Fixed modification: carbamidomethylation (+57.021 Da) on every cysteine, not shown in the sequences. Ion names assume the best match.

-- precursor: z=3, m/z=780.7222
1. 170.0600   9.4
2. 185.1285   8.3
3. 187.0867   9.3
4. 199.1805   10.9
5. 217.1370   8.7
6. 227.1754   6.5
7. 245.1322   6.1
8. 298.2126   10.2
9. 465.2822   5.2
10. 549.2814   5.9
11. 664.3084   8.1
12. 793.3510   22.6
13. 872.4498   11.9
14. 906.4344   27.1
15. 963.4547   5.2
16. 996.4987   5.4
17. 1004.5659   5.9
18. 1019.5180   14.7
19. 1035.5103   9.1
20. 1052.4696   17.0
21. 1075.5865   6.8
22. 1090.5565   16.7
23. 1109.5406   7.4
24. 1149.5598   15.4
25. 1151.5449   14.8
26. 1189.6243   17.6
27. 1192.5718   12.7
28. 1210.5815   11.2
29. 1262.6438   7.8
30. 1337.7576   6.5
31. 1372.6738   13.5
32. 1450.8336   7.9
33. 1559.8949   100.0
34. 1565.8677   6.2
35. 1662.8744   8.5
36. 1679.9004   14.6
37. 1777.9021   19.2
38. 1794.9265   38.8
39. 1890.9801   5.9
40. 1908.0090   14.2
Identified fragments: a2 at 217.1370 | b2 at 245.1322 | internal AIL at 298.2126 | y4 at 549.2814 | y5 at 664.3084 | y6 at 793.3510 | y7 at 906.4344 | y8 at 1019.5180 | b10 at 1052.4696 | y9 at 1090.5565 | b11 at 1151.5449 | y10 at 1189.6243
Sequences that fit: {"MLYSPTSSNAVVAILEDCTIR": "90%"}
Modified residues: only the fixed ones | Chemical formula: C100H166N26O34S2 | Calculated mass: 2339.1501 Da | Cleavages seen: 9 of 20 | Neutral mass: 2339.145 Da | Order not fixed by the main ion series: M1-L2, Y3-A10, C18-R21

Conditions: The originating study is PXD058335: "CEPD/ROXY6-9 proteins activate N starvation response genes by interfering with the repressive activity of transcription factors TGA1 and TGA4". Material from Arabidopsis thaliana was analysed. Sample conditions: strain: Col-0; material: root; treatment: biotin 150 µM, 1 h; extract: streptavidin pull-down of biotinylated proteins. The proteins had been digested by trypsin. The measurements were made on Q Exactive HF. Processing: isotope clusters collapsed and converted to charge 1; other peaks left as measured.